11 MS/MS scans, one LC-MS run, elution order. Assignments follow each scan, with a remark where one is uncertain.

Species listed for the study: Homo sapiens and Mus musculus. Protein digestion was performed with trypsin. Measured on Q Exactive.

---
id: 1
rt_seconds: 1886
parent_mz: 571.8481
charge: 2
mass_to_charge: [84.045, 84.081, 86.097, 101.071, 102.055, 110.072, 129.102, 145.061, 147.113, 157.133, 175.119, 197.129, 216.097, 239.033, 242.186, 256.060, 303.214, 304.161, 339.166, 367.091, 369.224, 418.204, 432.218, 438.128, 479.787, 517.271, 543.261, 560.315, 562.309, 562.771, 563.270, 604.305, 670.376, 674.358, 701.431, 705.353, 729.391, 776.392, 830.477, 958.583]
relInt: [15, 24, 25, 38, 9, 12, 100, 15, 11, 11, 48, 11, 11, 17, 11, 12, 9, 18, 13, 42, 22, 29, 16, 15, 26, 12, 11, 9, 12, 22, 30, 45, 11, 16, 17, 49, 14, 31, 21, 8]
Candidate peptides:
  ALKEGVLEKR, firm
Modifications: none
Error: -0.2 ppm
Cleavages seen: 5 of 9
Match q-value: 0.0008
Measured neutral mass: 1141.682 Da
Peak labels:
y1 +R	175.119
y2 +K	303.214
y6	701.431
y7 +E	830.477
y8++ +K	479.787
a2	157.133
imm E-H2O	84.045
imm K-NH3	84.081
imm L/I	86.097
imm E	102.055

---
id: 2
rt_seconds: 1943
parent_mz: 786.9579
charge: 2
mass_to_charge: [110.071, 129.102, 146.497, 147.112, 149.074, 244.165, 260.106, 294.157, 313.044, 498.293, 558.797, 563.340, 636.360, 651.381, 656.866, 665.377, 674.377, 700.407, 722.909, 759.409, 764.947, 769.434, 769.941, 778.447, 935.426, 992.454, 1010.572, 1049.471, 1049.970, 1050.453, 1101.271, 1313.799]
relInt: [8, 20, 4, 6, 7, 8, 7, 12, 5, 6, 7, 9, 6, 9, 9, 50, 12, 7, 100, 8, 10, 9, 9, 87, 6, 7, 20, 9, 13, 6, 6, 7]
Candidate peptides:
  GVHLRPVNQTARPK, good
Modifications: none
Error: +0.3 ppm
Cleavages seen: 5 of 13
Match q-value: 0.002
Measured neutral mass: 1571.901 Da
Peak labels:
y1 +K	147.112
y2 +P	244.165
y6	700.407
y9 +PVN	1010.572
b3 +GVH	294.157
b5 +LR	563.340
b12++	665.377
b12-NH3++	656.866
a2	129.102
precursor-NH3++	778.447
imm H	110.071

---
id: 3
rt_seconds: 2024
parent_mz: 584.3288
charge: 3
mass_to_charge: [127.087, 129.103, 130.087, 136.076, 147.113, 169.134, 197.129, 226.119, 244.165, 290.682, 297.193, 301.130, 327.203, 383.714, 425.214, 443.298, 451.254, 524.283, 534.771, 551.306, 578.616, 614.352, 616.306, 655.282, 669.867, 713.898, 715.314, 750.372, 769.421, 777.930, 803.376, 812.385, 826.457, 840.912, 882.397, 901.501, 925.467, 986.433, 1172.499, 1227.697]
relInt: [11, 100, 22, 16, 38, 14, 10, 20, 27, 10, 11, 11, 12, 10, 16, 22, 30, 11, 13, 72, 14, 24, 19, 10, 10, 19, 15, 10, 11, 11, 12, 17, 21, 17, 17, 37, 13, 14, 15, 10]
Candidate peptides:
  VPQAQPTKPALKSEEK, good
Modifications: none
Error: +1.2 ppm
Cleavages seen: 6 of 15
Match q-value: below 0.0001
From protein: Double-stranded RNA-binding protein Staufen homolog 1 (STAU1, O95793)
Taxon: Homo sapiens
Measured neutral mass: 1749.965 Da
Peak labels:
y1 +K	147.113
y8	901.501
y8++	451.254
y11 +PTK	1227.697
y11++	614.352
y13++ +AQ	713.898
y14++ +Q	777.930
y15++ +P	826.457
y15+++	551.306
b2 +VP	197.129
b5 +QAQ	524.283
y1-H2O	129.103
y1-NH3	130.087
y12-NH3++	669.867
y14-NH3++	769.421
a2	169.134
a3	297.193
int(PTK)	327.203
int(PQAQ)	425.214

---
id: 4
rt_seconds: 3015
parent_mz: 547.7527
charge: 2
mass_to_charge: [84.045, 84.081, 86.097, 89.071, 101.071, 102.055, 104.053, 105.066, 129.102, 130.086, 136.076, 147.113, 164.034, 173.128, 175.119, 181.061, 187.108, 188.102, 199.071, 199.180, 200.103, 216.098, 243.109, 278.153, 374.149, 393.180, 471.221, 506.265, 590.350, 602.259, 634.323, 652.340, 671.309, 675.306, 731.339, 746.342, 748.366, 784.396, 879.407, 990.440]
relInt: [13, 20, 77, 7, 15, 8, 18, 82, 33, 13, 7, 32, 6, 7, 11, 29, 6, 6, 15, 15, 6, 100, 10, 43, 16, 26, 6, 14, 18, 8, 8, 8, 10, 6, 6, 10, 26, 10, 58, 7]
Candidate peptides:
  SQMNQIDMK, firm
Modifications: none
Error: +1.1 ppm
Cleavages seen: 7 of 8
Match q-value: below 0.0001
From protein: Zinc finger FYVE domain-containing protein 16 (ZFYVE16, Q7Z3T8)
Taxon: Homo sapiens
Measured neutral mass: 1093.491 Da
Peak labels:
y1 +K	147.113
y2 +M	278.153
y3 +D	393.180
y4 +I	506.265
y5 +Q	634.323
y6 +N	748.366
y7 +M	879.407
b2 +SQ	216.098
y1-H2O	129.102
y1-NH3	130.086
y6-NH3	731.339
y8-NH3	990.440
b2-NH3	199.071
a2	188.102
int(NQ)	243.109
int(QMN)	374.149
int(NQID)	471.221
imm Q-NH3	84.045
imm K-NH3	84.081
imm L/I	86.097
imm Q	101.071
imm M	104.053

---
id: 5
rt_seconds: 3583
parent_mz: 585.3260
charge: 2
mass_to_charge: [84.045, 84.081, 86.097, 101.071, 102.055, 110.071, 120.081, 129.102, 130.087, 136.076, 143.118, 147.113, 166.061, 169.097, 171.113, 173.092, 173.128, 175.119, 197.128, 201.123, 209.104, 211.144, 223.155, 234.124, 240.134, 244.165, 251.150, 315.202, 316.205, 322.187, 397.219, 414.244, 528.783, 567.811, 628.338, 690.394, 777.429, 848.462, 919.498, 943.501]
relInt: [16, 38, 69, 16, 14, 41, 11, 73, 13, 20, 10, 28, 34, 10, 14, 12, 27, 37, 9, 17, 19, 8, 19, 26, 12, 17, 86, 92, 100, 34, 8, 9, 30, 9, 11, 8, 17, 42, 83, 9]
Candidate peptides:
  LHAASYLPAAR, firm
Modifications: none
Error: +1.8 ppm
Cleavages seen: 7 of 10
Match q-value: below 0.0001
From protein: Leucine-rich PPR motif-containing protein, mitochondrial (LRPPRC, P42704)
Taxon: Homo sapiens
Measured neutral mass: 1168.637 Da
Peak labels:
y1 +R	175.119
y4 +PAA	414.244
y6 +YL	690.394
y7 +S	777.429
y8 +A	848.462
y9 +A	919.498
y10++ +H	528.783
b2 +LH	251.150
b3 +A	322.187
y4-NH3	397.219
a2	223.155
int(PA)	169.097
int(HA)	209.104
int(LP)	211.144
int(PAA)	240.134
imm L/I	86.097
imm H	110.071
imm Y	136.076

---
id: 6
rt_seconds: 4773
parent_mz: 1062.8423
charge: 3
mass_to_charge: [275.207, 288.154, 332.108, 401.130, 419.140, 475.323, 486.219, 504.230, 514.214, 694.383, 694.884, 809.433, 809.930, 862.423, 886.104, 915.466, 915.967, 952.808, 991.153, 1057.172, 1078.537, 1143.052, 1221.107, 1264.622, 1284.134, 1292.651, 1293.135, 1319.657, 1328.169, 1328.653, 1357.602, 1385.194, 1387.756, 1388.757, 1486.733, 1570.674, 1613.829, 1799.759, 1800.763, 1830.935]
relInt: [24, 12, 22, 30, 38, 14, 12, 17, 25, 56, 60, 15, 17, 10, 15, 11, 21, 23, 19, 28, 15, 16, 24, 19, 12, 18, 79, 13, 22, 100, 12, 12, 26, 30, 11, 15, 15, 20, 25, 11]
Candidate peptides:
  SEDSIAGSGVEHSTPDTEPGKEESWVSIKK, good
Modifications: none
Error: +1.6 ppm
Cleavages seen: 7 of 29
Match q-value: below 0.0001
From protein: A-kinase anchor protein 12 (AKAP12, Q02952)
Taxon: Homo sapiens
Measured neutral mass: 3185.505 Da
Peak labels:
y2 +KK	275.207
y4 +SI	475.323
y12	1387.756
y12++	694.383
y14++ +TE	809.433
y16++ +PD	915.466
b3 +SED	332.108
b4 +S	419.140
b18	1799.759
b4-H2O	401.130
b5-H2O	514.214
precursor-NH3+++	1057.172
y12++ M+1	694.884
y14++ M+1	809.930
y16++ M+1	915.967
y12 M+1	1388.757
b18 M+1	1800.763

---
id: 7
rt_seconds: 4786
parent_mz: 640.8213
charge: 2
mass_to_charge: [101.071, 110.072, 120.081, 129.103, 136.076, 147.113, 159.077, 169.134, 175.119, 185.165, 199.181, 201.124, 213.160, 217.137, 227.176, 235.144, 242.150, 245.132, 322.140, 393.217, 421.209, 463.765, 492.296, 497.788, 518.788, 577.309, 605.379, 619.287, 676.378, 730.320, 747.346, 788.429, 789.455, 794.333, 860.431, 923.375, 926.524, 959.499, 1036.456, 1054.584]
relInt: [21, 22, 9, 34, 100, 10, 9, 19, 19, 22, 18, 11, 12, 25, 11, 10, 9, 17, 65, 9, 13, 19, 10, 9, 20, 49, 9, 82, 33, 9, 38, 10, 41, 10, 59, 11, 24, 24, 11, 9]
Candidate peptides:
  TGYVLQPESMR, firm
Modifications: none
Error: +3.9 ppm
Cleavages seen: 6 of 10
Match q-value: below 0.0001
Measured neutral mass: 1279.628 Da
Peak labels:
y1 +R	175.119
y5	619.287
y6 +Q	747.346
y7 +L	860.431
y8 +V	959.499
b2 +TG	159.077
b3 +Y	322.140
b4 +V	421.209
y6-NH3	730.320
a4	393.217
int(VL-CO)	185.165
int(VL)	213.160
int(LQ)	242.150
imm Q	101.071
imm Y	136.076
Looks chimeric with: IIQHLVPASFR (2+, m/z 640.88): b2 227.176, b4 492.296, y5 577.309, b5 605.379, y6 676.378, y8 926.524, y9 1054.584

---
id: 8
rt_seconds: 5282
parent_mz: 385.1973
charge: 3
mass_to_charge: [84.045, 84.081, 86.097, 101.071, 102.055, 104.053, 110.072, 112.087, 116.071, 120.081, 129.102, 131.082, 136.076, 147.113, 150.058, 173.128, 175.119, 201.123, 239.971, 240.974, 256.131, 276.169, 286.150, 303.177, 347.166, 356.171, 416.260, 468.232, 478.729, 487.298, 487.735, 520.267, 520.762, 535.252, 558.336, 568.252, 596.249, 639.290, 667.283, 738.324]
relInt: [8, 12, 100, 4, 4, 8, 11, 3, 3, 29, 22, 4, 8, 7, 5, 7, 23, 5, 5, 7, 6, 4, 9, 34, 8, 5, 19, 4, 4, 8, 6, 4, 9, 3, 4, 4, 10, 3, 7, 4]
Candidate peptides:
  HLDMGSPQLR, tentative
  HLDMGSPLQR, speculative
The peaks leave doubt about the order of one residue pair.
Measured neutral mass: 1152.570 Da
Peak labels (first sequence):
y1 +R	175.119
y3 +QL	416.260
b7	738.324
imm Q-NH3	84.045
imm L/I	86.097
imm Q	101.071
imm M	104.053
imm H	110.072
imm R-NH3	112.087

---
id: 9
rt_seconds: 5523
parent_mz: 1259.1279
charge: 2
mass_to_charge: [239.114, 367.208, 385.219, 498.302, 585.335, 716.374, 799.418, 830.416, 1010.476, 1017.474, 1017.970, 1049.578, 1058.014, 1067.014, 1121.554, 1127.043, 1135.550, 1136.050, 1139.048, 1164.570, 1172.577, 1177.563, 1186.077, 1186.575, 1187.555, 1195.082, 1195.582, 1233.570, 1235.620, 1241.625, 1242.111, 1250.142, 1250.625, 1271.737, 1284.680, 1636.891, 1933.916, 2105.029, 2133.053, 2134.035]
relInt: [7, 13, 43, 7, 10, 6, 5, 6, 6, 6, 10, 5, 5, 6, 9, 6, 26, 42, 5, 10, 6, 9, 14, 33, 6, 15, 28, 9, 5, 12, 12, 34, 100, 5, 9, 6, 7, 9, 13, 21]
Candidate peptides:
  KLLEGEESRLESGMQNMSIHTK, firm
Modifications: none
Error: +2.0 ppm
Cleavages seen: 11 of 21
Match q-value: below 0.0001
Measured neutral mass: 2516.241 Da
Peak labels:
y3 +HTK	385.219
y4 +I	498.302
y5 +S	585.335
y6 +M	716.374
y7 +N	830.416
y11	1233.570
y18++	1017.474
y21++ +LLE	1195.082
b7	799.418
b11	1284.680
b18++	1010.476
b19 +I	2133.053
b19++	1067.014
b20++ +H	1135.550
b21++ +T	1186.077
y3-H2O	367.208
y21-NH3++	1186.575
b19-H2O++	1058.014
b20-NH3++	1127.043
b21-NH3++	1177.563
a19	2105.029
precursor-NH3++	1250.625
int(HT)	239.114
y18++ M+1	1017.970
b20++ M+1	1136.050
y21++ M+1	1195.582

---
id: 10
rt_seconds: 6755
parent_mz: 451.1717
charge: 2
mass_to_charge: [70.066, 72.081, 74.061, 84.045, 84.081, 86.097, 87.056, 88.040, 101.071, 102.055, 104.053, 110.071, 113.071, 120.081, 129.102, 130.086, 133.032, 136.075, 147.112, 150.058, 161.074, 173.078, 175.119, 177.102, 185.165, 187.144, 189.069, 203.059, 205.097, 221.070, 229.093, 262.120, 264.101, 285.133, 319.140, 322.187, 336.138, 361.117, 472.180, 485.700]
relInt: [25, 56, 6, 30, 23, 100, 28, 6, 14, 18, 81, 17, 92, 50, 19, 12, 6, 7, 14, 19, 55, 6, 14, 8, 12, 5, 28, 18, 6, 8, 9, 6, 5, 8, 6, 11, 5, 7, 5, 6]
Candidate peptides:
  GMMGFNNM, good
Modifications: none
Error: -0.4 ppm
Cleavages seen: 3 of 7
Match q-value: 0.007
Measured neutral mass: 900.329 Da
Peak labels:
y1 +M	150.058
y2 +N	264.101
b2 +GM	189.069
y3-NH3	361.117
a2	161.074
int(GFN)	319.140
int(MGF)	336.138
imm N	87.056
imm M	104.053
imm F	120.081

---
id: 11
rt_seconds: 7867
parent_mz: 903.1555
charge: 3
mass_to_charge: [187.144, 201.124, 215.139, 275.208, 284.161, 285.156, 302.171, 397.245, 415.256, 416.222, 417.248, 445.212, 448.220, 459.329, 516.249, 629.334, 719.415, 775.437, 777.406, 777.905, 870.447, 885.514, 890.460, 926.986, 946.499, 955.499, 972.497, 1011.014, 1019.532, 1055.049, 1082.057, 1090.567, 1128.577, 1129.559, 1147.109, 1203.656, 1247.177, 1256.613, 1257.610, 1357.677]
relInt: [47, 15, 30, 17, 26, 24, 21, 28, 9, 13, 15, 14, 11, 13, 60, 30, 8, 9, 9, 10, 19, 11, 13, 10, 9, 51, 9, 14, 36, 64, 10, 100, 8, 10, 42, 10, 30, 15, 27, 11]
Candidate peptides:
  TLSLLAAQGLWAQTSVLHREDLER, good
Modifications: none
Error: -0.2 ppm
Cleavages seen: 11 of 23
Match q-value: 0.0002
From protein: NACHT, LRR and PYD domains-containing protein 2 (NLRP2, Q9NX02)
Taxon: Homo sapiens
Measured neutral mass: 2706.445 Da
Peak labels:
y3 +LER	417.248
y13++	777.406
y14++ +W	870.447
y15++ +L	926.986
y16++ +G	955.499
y17++ +Q	1019.532
y18++ +A	1055.049
y19++ +A	1090.567
y20++ +L	1147.109
y21++ +L	1203.656
y22++ +S	1247.177
b2 +TL	215.139
b3 +S	302.171
b4 +L	415.256
y16-H2O++	946.499
y17-NH3++	1011.014
y19-NH3++	1082.057
b3-H2O	284.161
b4-H2O	397.245
a2	187.144
int(LS)	201.124
y13++ M+1	777.905